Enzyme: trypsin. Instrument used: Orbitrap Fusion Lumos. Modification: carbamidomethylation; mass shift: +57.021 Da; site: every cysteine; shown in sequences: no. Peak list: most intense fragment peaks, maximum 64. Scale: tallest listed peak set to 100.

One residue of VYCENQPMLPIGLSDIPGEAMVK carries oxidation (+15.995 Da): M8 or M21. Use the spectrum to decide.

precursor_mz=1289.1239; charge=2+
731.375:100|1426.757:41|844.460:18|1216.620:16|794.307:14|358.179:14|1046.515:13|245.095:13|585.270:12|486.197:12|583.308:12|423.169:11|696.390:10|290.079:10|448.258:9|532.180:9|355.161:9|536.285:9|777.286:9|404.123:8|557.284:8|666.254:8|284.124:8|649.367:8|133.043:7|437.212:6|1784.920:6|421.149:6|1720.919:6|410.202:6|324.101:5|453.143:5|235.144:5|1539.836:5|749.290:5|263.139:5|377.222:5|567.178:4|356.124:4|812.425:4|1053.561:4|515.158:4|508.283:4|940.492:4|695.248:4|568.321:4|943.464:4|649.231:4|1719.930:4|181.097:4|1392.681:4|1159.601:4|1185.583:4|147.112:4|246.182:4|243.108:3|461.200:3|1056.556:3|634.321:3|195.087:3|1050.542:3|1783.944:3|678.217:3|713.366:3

The observation of y7+ at 731.375, y8+ at 844.460 and y14+ at 1426.757 is consistent with M8 and inconsistent with M21. The modification is assigned to M8: VYCENQPM[Oxidation]LPIGLSDIPGEAMVK.

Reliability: very strong
Assignments: 133.043 -> imm. C(cam), 147.112 -> y1+, 235.144 -> a2+, 243.108 -> internal-NQ, 245.095 -> internal-PM[Oxidation], 246.182 -> y2+, 263.139 -> b2+, 284.124 -> internal-PGE, 290.079 -> internal-CE, 324.101 -> internal-YC, 355.161 -> internal-PGEA, 358.179 -> internal-PM[Oxidation]L, 377.222 -> y3+, 404.123 -> internal-CEN, 423.169 -> b3+, 448.258 -> y4+, 453.143 -> internal-YCE, 486.197 -> internal-PGEAM, 532.180 -> internal-CENQ, 583.308 -> internal-PIGLSD, 585.270 -> internal-PGEAMV, 634.321 -> y6+, 649.231 -> b5-NH3+, 666.254 -> b5+, 713.366 -> y7-H2O+, 731.375 -> y7+, 777.286 -> b6-NH3+, 794.307 -> b6+, 844.460 -> y8+, 1046.515 -> y10+, 1159.601 -> y11+, 1216.620 -> y12+, 1426.757 -> y14+, 1539.836 -> y15+, 1719.930 -> y17-CH4SO+, 1783.944 -> y17+